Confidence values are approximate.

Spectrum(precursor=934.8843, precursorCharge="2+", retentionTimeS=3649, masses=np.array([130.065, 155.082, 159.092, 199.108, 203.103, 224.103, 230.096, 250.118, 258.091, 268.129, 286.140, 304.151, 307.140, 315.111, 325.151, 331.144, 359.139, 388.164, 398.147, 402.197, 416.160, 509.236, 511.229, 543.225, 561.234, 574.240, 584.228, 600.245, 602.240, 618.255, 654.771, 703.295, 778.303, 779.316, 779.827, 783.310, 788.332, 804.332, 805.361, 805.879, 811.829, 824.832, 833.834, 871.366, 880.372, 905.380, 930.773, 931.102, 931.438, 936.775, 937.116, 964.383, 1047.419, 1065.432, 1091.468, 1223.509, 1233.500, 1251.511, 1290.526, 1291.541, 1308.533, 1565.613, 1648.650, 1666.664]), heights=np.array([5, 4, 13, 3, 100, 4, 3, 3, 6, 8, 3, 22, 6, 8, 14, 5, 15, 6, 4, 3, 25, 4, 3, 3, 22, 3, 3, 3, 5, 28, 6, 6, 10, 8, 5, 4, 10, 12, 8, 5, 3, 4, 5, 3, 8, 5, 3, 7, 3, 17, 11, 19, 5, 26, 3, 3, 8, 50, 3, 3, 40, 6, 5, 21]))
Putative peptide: KGSEC(cam)SEWTWGPC(cam)TPS (prob. 99%)
Modified residues: carbamidomethylation on C5 and carbamidomethylation on C13
Chemical formula: C79H113N21O28S2
Calculated monoisotopic mass: 1867.7505 Da
Share of listed intensity explained: 76%
Bonds covered: 9 of 15
Protein match: Midkine (Mdk, Q9R1S9)
Protein positions: 30-45
Species: Rattus norvegicus
Measured neutral mass: 1867.754 Da
Peptide ends: one end was not made by the enzyme
Stretches of unproven order: K1-E4, C5-E7, P15-S16
What each peak is: 203.103 y2 +PS; 304.151 y3 +T; 561.234 y5 +PC(cam); 618.255 y6 +G; 804.332 y7 +W; 905.380 y8 +T; 1091.468 y9 +W; 402.197 b4; 778.303 b7 +C(cam)SE; 964.383 b8 +W; 1065.432 b9 +T; 1251.511 b10 +W; 1308.533 b11 +G; 654.771 b11(2+); 703.295 b12(2+) +P; 1565.613 b13 +C(cam); 783.310 b13(2+); 1666.664 b14 +T; 833.834 b14(2+); 286.140 y3-H2O; 543.225 y5-H2O; 600.245 y6-H2O; 1047.419 b9-H2O; 1233.500 b10-H2O; 1290.526 b11-H2O; 1648.650 b14-H2O; 824.832 b14-H2O(2+); 1223.509 a10; 155.082 internal-GP; 199.108 internal-TP; 230.096 internal-PC(cam)-CO; 258.091 internal-PC(cam); 315.111 internal-GPC(cam); 359.139 internal-PC(cam)T; 416.160 internal-GPC(cam)T; 159.092 imm W; 1291.541 b11-H2O M+1

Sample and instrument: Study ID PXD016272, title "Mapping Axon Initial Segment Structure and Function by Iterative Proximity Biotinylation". The material is from Rattus norvegicus. Conditions of this sample: strain: Sprague-Dawley; material: primary hippocampal neurons; extract: streptavidin pull-down of biotinylated proteins. Digestion was done with trypsin. The technique used to fragment the peptides was HCD.